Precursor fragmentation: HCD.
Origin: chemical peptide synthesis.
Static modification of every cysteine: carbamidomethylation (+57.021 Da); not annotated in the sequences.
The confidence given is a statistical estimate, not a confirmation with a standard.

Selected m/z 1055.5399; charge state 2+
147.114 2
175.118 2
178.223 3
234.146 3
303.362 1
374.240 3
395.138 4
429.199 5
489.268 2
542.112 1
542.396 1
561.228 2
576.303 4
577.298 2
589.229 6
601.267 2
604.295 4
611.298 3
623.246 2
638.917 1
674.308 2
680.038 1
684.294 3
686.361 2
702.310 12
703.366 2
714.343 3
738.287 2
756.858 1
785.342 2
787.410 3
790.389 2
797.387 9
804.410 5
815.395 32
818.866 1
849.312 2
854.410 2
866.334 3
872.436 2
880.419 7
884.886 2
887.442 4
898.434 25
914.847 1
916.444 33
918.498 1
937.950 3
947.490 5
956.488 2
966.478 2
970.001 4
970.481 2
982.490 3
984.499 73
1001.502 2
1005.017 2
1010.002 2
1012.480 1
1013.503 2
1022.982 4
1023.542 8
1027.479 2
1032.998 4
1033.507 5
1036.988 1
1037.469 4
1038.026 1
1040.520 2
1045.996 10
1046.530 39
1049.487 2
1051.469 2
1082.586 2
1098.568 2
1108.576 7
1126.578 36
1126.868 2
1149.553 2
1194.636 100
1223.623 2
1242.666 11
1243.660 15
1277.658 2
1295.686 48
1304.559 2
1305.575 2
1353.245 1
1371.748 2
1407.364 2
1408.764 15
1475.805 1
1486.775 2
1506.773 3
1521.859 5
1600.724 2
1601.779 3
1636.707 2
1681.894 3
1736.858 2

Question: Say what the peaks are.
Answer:
mz,ion
147.114,y1 +K
374.240,y3 +NI
489.268,y4 +D
604.295,y5 +D
703.366,y6 +V
790.389,y7 +S
887.442,y8 +P
984.499,y9 +P
1194.636,y11 +PL
1295.686,y12 +T
1408.764,y13 +L
1521.859,y14 +L
1681.894,y15 +C
956.488,y17 2+ +TE
1005.017,y18 2+ +P
429.199,b4
589.229,b5 +C
702.310,b6 +L
815.395,b7 +L
916.444,b8 +T
1013.503,b9 +P
1126.578,b10 +L
1223.623,b11 +P
1506.773,b14 +PSV
1736.858,b16 +DD
966.478,y9-H2O
1277.658,y12-H2O
947.490,y17-H2O 2+
684.294,b6-H2O
797.387,b7-H2O
898.434,b8-H2O
1108.576,b10-H2O
1046.530,prec-H2O 2+
601.267,internal-PTECL

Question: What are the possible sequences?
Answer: TPTECLLTPLPPSVDDNIK
Certainty: 0.99

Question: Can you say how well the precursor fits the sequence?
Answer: The m/z calculates to 1055.5405, so the error is -0.5 ppm.